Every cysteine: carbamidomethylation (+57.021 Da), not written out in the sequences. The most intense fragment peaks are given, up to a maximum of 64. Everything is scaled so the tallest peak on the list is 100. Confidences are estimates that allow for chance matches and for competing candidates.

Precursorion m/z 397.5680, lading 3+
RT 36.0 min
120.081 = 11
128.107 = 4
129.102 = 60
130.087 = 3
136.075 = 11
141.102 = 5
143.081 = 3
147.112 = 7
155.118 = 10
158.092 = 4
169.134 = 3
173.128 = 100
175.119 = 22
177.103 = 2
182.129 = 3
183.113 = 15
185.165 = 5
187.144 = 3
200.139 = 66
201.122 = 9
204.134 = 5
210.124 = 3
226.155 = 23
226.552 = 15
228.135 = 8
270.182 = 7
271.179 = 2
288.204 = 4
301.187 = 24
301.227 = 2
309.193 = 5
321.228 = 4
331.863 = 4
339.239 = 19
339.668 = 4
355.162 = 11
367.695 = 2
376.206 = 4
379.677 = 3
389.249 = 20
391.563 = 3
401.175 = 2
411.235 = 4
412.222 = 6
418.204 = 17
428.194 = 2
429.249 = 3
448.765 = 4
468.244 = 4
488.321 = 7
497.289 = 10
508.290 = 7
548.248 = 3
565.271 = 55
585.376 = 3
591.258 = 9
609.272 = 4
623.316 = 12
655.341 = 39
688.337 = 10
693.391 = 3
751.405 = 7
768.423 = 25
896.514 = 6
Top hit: QVVIKDGYLR
ID confidence: near certain
Other possibilities: none
Mods: none
Calculated mass: 1189.6819 Da
Matched intensity: 21%
From protein: Family 31 glycosyl hydrolase, alpha-glucosidase (Ferpe_1831, H9UED9)
Location: 669-678
Protein's organism: Fervidobacterium pennivorans
Observed mass: 1189.682 Da
Fragment assignments:
120.081 = 11 (unknown)
128.107 = 4 (unknown)
129.102 = 60 (unknown)
130.087 = 3 (unknown)
136.075 = 11 (immonium Y)
141.102 = 5 (unknown)
143.081 = 3 (unknown)
147.112 = 7 (unknown)
155.118 = 10 (unknown)
158.092 = 4 (y1-NH3)
169.134 = 3 (unknown)
173.128 = 100 (unknown)
175.119 = 22 (y1)
177.103 = 2 (unknown)
182.129 = 3 (unknown)
183.113 = 15 (unknown)
185.165 = 5 (unknown)
187.144 = 3 (unknown)
200.139 = 66 (a2)
201.122 = 9 (unknown)
204.134 = 5 (unknown)
210.124 = 3 (b2-H2O)
226.155 = 23 (unknown)
226.552 = 15 (unknown)
228.135 = 8 (b2)
270.182 = 7 (unknown)
271.179 = 2 (y2-NH3)
288.204 = 4 (y2)
301.187 = 24 (unknown)
301.227 = 2 (unknown)
309.193 = 5 (b3-H2O)
321.228 = 4 (unknown)
331.863 = 4 (unknown)
339.239 = 19 (unknown)
339.668 = 4 (unknown)
355.162 = 11 (unknown)
367.695 = 2 (y6-NH3++)
376.206 = 4 (y6++)
379.677 = 3 (unknown)
389.249 = 20 (unknown)
391.563 = 3 (parent-H2O+++)
401.175 = 2 (unknown)
411.235 = 4 (unknown)
412.222 = 6 (unknown)
418.204 = 17 (unknown)
428.194 = 2 (unknown)
429.249 = 3 (unknown)
448.765 = 4 (unknown)
468.244 = 4 (unknown)
488.321 = 7 (unknown)
497.289 = 10 (unknown)
508.290 = 7 (y4)
548.248 = 3 (unknown)
565.271 = 55 (unknown)
585.376 = 3 (unknown)
591.258 = 9 (unknown)
609.272 = 4 (unknown)
623.316 = 12 (y5)
655.341 = 39 (unknown)
688.337 = 10 (unknown)
693.391 = 3 (unknown)
751.405 = 7 (y6)
768.423 = 25 (unknown)
896.514 = 6 (unknown)
Further peaks fit a co-eluting peptide: SLPKLPEQPGK/3 at m/z 398.57, with 147.112 = y1, 201.122 = b2, 204.134 = y2, 301.187 = y3, 429.249 = y4, 655.341 = y6, 768.423 = y7

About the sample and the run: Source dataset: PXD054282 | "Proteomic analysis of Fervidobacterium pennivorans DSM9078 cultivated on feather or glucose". Sample species: Fervidobacterium pennivorans DSM 9078. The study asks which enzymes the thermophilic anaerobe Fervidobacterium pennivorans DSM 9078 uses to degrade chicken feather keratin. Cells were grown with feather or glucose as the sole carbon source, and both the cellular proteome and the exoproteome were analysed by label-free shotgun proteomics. Protein digestion was performed with trypsin. Acquired on Orbitrap Exploris 480.